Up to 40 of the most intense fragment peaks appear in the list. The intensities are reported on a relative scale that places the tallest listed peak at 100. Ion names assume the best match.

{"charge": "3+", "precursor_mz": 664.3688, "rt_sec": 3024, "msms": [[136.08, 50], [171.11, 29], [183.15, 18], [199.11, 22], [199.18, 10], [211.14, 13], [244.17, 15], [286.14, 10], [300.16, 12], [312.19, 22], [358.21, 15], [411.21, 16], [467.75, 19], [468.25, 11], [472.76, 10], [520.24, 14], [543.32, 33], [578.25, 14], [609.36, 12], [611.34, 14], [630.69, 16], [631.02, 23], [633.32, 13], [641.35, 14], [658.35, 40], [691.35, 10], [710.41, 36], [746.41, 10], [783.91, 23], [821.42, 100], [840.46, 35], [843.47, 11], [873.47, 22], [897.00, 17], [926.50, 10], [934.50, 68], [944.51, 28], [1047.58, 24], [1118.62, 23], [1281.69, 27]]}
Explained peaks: 244.17 is y(2) +PK; 358.21 is y(3) +N; 543.32 is y(5) +GK; 658.35 is y(6) +D; 821.42 is y(7) +Y; 411.21 is y(7)++; 934.50 is y(8) +L; 467.75 is y(8)++; 1047.58 is y(9) +I; 1118.62 is y(10) +A; 1281.69 is y(11) +Y; 641.35 is y(11)++; 783.91 is y(14)++ +DAV; 840.46 is y(15)++ +I; 897.00 is y(16)++ +I; 630.69 is y(17)+++ +P; 199.11 is b(2) +TP; 312.19 is b(3) +I; 611.34 is b(6) +IDA; 710.41 is b(7) +V; 873.47 is b(8) +Y; 944.51 is b(9) +A; 926.50 is b(9)-H2O; 171.11 is a(2); 183.15 is internal-PI-CO; 211.14 is internal-PI; 286.14 is internal-DAV; 300.16 is internal-IDA; 609.36 is internal-PIIDAV; 136.08 is Imm-Y; 631.02 is y(17)+++ 13C
Likeliest peptide: TPIIDAVYAILYDGKNPK
Confidence: high
Chemical formula: C93H147N21O27; Error: +3.5 ppm; Matched intensity: 89%; Backbone bonds with an ion: 14 of 17; Source protein: Glycerol-3-phosphate dehydrogenase (Celly_1103, F0RFI4); Residues: 305-322; Taxon: Cellulophaga lytica

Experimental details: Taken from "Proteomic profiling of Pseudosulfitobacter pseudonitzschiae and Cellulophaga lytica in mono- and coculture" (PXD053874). Organisms in this study: Cellulophaga lytica and Pseudosulfitobacter pseudonitzschiae. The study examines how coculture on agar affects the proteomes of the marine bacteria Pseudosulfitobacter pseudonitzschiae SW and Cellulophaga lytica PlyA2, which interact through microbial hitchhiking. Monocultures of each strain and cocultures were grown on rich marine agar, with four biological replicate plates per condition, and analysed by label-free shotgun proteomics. Sample details: material: cells from agar colonies; medium: RMAR agar (1.2% agar). The proteins underwent trypsin digestion. The instrument was Orbitrap Exploris 480, and the fragmentation method was HCD.